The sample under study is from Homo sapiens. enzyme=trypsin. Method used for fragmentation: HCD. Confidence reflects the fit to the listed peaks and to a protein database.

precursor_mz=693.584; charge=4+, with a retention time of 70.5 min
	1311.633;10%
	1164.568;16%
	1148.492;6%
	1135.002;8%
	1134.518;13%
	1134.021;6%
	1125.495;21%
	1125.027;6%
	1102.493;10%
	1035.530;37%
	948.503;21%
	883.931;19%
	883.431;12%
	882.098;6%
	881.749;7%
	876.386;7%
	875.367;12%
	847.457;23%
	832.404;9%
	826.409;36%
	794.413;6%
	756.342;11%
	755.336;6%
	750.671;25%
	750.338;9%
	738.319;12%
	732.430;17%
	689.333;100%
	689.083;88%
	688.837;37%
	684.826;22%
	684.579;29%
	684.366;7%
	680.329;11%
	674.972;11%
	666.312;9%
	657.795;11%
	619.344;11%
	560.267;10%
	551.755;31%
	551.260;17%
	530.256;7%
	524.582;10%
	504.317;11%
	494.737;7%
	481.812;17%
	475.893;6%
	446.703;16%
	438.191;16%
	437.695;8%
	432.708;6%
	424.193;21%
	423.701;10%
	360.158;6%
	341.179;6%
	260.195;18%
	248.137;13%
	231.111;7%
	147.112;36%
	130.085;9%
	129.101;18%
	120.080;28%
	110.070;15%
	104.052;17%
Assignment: QFDHLNHLNPDKFESTDLDMLIK isolated at M+1
Assignment confidence: probable
Chemical formula: C123H188N32O39S | Monoisotopic mass: 2769.3432 Da | Matched intensity: 77% | Bonds covered: 16 of 22 | Source protein: Nucleobindin-2 (NUCB2, P80303) | Observed mass: 2770.307 Da (M+1 peak) | Stretches of unproven order: Q1-F2, D3-N6, P10-D11, M20-L21
Identified fragments: 147.112 is y1 | 260.195 is y2 | 504.317 is y4 | 619.344 is y5 | 732.430 is y6 | 847.457 is y7 | 948.503 is y8 | 1035.530 is y9 | 1164.568 is y10 | 1311.633 is y11 | 826.409 is y14²⁺ | 883.431 is y15²⁺ | 832.404 is y21³⁺ | 755.336 is b6 | 446.703 is b7²⁺ | 560.267 is b9²⁺ | 666.312 is b11²⁺ | 1134.021 is b19²⁺ | 756.342 is b19³⁺ | 129.101 is y1-H2O | 130.085 is y1-NH3 | 738.319 is b6-NH3 | 875.367 is b7-NH3 | 437.695 is b7-H2O²⁺ | 438.191 is b7-NH3²⁺ | 494.737 is b8-NH3²⁺ | 1102.493 is b9-NH3 | 551.260 is b9-H2O²⁺ | 551.755 is b9-NH3²⁺ | 657.795 is b11-NH3²⁺ | 1125.495 is b19-NH3²⁺ | 248.137 is a2 | 688.837 is parent-H2O⁴⁺ | 689.083 is parent-NH3⁴⁺ | 341.179 is int(PDK) | 360.158 is int(LDM) | 104.052 is Imm-M | 110.070 is Imm-H | 120.080 is Imm-F | 689.333 is parent-NH3⁴⁺ M+1 | 883.931 is y15²⁺ M+1 | 1134.518 is b19²⁺ M+1